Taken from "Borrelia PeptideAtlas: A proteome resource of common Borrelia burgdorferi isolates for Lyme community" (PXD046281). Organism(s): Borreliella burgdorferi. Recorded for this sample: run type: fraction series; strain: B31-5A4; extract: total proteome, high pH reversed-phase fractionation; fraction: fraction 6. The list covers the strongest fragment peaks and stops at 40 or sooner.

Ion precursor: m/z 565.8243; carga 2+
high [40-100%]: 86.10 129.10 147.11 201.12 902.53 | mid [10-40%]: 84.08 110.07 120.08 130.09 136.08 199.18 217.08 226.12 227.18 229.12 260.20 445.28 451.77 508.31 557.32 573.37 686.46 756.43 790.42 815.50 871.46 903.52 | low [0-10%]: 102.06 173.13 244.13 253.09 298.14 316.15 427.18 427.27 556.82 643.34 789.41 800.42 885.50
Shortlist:
1) N(deam)LSELKNALK | 99%
PTMs: deamidation on N1
Theoretical neutral mass: 1129.6343 Da
Precursor error: -0.2 ppm
Share of listed intensity explained: 78%
Order not shown by the fragments: none
Fragment annotation:
  84.08 K-NH3 immonium
  86.10 L/I immonium
  102.06 E immonium
  129.10 y1-H2O+
  130.09 y1-NH3+
  147.11 y1+
  201.12 a2+
  217.08 SE internal
  229.12 b2+
  260.20 y2+
  298.14 b3-H2O+
  316.15 b3+
  427.18 b4-H2O+
  427.27 y4-H2O+
  445.28 y4+
  451.77 y8++
  508.31 y9++
  556.82 parent-H2O++
  557.32 parent-NH3++
  573.37 y5+
  686.46 y6+
  800.42 b7+
  815.50 y7+
  871.46 b8+
  885.50 y8-NH3+
  902.53 y8+